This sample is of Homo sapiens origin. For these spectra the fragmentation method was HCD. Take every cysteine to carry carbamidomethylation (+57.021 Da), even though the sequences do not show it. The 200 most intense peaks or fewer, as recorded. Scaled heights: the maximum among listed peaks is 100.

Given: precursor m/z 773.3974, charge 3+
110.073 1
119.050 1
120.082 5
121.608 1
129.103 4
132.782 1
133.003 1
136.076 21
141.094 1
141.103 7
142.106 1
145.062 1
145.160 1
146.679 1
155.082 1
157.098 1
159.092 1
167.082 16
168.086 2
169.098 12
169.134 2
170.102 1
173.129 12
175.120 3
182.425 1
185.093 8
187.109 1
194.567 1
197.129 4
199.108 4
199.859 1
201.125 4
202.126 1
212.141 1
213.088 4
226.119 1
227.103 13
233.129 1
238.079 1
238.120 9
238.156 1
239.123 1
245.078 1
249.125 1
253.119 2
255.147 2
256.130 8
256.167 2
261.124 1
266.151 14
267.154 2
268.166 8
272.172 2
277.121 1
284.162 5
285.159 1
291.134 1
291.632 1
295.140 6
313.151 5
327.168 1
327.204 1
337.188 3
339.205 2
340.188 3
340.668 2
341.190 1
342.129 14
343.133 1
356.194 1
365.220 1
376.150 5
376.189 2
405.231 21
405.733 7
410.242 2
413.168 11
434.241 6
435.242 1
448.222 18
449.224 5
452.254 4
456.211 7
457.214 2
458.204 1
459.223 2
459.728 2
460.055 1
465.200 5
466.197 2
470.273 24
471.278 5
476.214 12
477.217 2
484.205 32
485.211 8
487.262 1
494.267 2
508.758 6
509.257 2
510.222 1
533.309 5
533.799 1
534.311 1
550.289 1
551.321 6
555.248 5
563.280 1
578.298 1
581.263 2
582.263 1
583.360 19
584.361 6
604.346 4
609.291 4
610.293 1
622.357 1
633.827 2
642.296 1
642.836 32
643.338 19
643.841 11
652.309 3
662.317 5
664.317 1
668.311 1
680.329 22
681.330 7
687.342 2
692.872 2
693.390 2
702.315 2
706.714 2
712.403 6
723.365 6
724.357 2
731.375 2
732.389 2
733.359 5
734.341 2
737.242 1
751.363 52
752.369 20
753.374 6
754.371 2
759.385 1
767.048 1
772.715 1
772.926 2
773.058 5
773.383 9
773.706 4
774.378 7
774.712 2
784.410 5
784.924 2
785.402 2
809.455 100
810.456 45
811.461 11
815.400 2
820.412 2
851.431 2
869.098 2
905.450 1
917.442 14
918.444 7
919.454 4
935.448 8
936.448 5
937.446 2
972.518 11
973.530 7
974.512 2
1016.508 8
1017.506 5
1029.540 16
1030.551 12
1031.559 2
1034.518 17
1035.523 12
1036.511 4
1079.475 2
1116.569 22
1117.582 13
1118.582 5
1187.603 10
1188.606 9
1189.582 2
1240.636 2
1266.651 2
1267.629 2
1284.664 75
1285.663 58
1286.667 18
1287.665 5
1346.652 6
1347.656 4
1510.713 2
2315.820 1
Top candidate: PEDAAPVAPSVPASGYPELPTPR [very strong]
Molecular formula: C104H160N26O34 | Monoisotopic mass: 2317.1590 Da | Source protein: Baculoviral IAP repeat-containing protein 7 (BIRC7, Q96CA5) | Position in protein: 183-205 | Taxon: Homo sapiens | Measured neutral mass: 2317.170 Da
Assigned peaks: 136.076 -> imm(Y), 141.103 -> internal-AP-CO, 142.106 -> internal-AP-CO M+1, 145.062 -> internal-SG, 157.098 -> internal-PS-CO, 167.082 -> internal-PS-H2O, 168.086 -> internal-PS-H2O M+1, 169.098 -> internal-AP, 169.134 -> internal-PV-CO, 170.102 -> internal-AP M+1, 175.120 -> y1, 185.093 -> internal-PS, 187.109 -> internal-SV, 197.129 -> internal-PV, 199.108 -> a2, 227.103 -> b2, 233.129 -> internal-YP-CO, 238.120 -> internal-APS-H2O, 239.123 -> internal-APS-H2O M+1, 245.078 -> internal-ED, 255.147 -> y2-NH3, 256.130 -> internal-APS, 261.124 -> internal-YP, 266.151 -> internal-PSV-H2O, 267.154 -> internal-PSV-H2O M+1, 268.166 -> internal-APV, 272.172 -> y2, 284.162 -> internal-PSV, 313.151 -> internal-PASG, 339.205 -> internal-AAPV, 340.188 -> internal-PEL, 341.190 -> internal-PEL M+1, 342.129 -> b3, 343.133 -> b3 M+1, 356.194 -> y3-NH3, 365.220 -> internal-PVAP, 405.231 -> y7++, 405.733 -> y7++ M+1, 413.168 -> b4, 452.254 -> internal-PVAPS, 456.211 -> a5, 457.214 -> a5 M+1, 466.197 -> b5-H2O, 470.273 -> y4, 471.278 -> y4 M+1, 476.214 -> internal-PASGY, 477.217 -> internal-PASGY M+1, 484.205 -> b5, 485.211 -> b5 M+1, 551.321 -> internal-PVAPSV, 581.263 -> b6, 582.263 -> b6 M+1, 583.360 -> y5, 584.361 -> y5 M+1, 633.827 -> y12-H2O++, 642.836 -> y12++, 643.338 -> y12++ M+1, 643.841 -> y12++ M+2, 662.317 -> b7-H2O, 680.329 -> b7, 681.330 -> b7 M+1, 712.403 -> y6, 723.365 -> a8, 733.359 -> b8-H2O, 751.363 -> b8, 752.369 -> b8 M+1, 753.374 -> b8 M+2, 754.371 -> b8 M+3, 784.410 -> y15++, 809.455 -> y7, 810.456 -> y7 M+1, 811.461 -> y7 M+2, 917.442 -> b10-H2O, 918.444 -> b10-H2O M+1, 919.454 -> b10-H2O M+2, 935.448 -> b10, 936.448 -> b10 M+1, 937.446 -> b10 M+2, 972.518 -> y8, 973.530 -> y8 M+1, 1016.508 -> b11-H2O, 1017.506 -> b11-H2O M+1, 1029.540 -> y9, 1030.551 -> y9 M+1, 1031.559 -> y9 M+2, 1034.518 -> b11, 1035.523 -> b11 M+1, 1116.569 -> y10, 1117.582 -> y10 M+1, 1118.582 -> y10 M+2, 1187.603 -> y11, 1188.606 -> y11 M+1, 1266.651 -> y12-H2O, 1267.629 -> y12-NH3, 1284.664 -> y12, 1285.663 -> y12 M+1, 1286.667 -> y12 M+2, 1287.665 -> y12 M+3, 1346.652 -> b15, 1347.656 -> b15 M+1